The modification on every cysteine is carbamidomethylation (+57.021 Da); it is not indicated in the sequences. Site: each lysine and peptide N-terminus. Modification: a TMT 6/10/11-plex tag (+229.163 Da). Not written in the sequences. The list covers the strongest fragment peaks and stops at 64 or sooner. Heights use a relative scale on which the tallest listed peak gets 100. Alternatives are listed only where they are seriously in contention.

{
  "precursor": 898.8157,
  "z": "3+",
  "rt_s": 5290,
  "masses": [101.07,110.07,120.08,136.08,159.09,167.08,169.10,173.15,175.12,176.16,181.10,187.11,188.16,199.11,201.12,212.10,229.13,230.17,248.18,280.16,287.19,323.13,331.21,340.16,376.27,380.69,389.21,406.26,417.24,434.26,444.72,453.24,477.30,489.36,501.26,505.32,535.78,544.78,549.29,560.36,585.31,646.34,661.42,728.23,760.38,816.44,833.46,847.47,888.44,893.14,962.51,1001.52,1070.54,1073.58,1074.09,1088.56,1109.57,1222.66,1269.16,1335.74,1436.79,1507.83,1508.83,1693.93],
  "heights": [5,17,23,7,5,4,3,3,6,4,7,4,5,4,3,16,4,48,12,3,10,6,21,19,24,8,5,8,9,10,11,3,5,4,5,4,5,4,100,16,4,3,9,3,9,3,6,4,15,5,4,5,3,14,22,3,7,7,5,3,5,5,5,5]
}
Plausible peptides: {"GFDPNQISVATLLFEGDREK": "near certain, 99%"}
PTMs: only the fixed ones
Precursor error: -6.6 ppm
Share of listed intensity explained: 74%
Bond coverage: 18 of 19
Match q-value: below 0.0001
Protein: Alkyldihydroxyacetonephosphate synthase, peroxisomal (Agps, Q8C0I1)
Neutral mass: 2693.425 Da
Interpreted peaks: 376.27 [y1], 505.32 [y2], 661.42 [y3], 331.21 [y3 2+], 833.46 [y5], 417.24 [y5 2+], 962.51 [y6], 1109.57 [y7], 1222.66 [y8], 1335.74 [y9], 1436.79 [y10], 1507.83 [y11], 1693.93 [y13], 847.47 [y13 2+], 1073.58 [y17 2+], 287.19 [b1], 434.26 [b2], 549.29 [b3], 646.34 [b4], 760.38 [b5], 888.44 [b6], 1001.52 [b7], 1088.56 [b8], 816.44 [y5-NH3], 1070.54 [b8-H2O], 406.26 [a2], 893.14 [precursor-NH3 3+], 169.10 [int SV-H2O], 187.11 [int SV], 201.12 [int IS], 212.10 [int PN], 340.16 [int PNQ], 453.24 [int PNQI], 101.07 [imm Q], 120.08 [imm F], 230.17 [intact tag], 1074.09 [y17 2+ iso1], 1508.83 [y11 iso1]

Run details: Species of origin: Mus musculus. Recorded for this sample: material: CD4+ T cell blasts; extract: streptavidin affinity purification; mixed: p110δ-AviTag vs control pull-down, unstimulated vs TCR-stimulated. Cleaved with trypsin. Instrument used: Q Exactive Plus. Fragmentation used: HCD.